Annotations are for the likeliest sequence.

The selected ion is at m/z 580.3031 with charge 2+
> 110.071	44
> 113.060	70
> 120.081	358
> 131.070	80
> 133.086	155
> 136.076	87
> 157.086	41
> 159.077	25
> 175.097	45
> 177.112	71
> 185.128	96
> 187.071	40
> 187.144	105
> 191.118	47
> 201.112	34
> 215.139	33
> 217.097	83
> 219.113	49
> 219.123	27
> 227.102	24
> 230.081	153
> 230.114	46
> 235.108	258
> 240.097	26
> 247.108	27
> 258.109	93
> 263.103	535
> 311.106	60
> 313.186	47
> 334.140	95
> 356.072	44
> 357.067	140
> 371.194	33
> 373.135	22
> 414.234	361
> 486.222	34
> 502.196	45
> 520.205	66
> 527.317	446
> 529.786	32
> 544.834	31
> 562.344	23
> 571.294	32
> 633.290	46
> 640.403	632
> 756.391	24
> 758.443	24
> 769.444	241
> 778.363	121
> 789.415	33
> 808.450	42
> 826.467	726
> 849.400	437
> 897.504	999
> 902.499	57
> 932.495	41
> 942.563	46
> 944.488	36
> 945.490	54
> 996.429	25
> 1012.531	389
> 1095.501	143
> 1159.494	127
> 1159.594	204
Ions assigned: y1+ 185.13 | y2+ 313.19 | y3+ 414.23 | y4+ 527.32 | y5+ 640.40 | y6+ 769.44 | y7+ 826.47 | y8+ 897.50 | y9+ 1012.53 | b2+ 263.10 | b3+ 334.14 | b5+ 520.21 | b6+ 633.29 | y7-H2O+ 808.45 | b5-H2O+ 502.20 | a2+ 235.11 | p-H2O++ 571.29 | p+ 1159.59 | internal-DA-CO 159.08 | internal-DA 187.07 | internal-IT-CO 187.14 | internal-IT 215.14 | internal-TQ 230.11 | internal-AGE-H2O 240.10 | internal-AGE 258.11 | internal-AGEL 371.19 | internal-DAGE 373.14 | F immonium 120.08
Putative IDs: {"FDAGELITQR[+10.0083]": "99%"}
PTMs: a heavy SILAC label on R10
Molecular formula: C44[13C]6H80N10[15N]4O17
Calculated monoisotopic mass: 1158.5909 Da
Precursor mass error: +0.7 ppm
Matched intensity: 70%
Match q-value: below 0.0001
Source protein: Prohibitin 1 (PHB1, P35232)
Location: 134-143

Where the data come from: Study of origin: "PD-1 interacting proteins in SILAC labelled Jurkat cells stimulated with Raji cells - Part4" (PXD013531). The sample under study is from Homo sapiens. The sample: strain: Jurkat T cells with heavy-labelled Raji B cells; material: PD-1-OST affinity-purified complexes from cell lysate; extract: Strep-Tactin affinity purification. enzyme=trypsin. Tandem mass spectra were obtained on Orbitrap Fusion Lumos. Charge deconvolution was applied to those fragments whose charge was readable.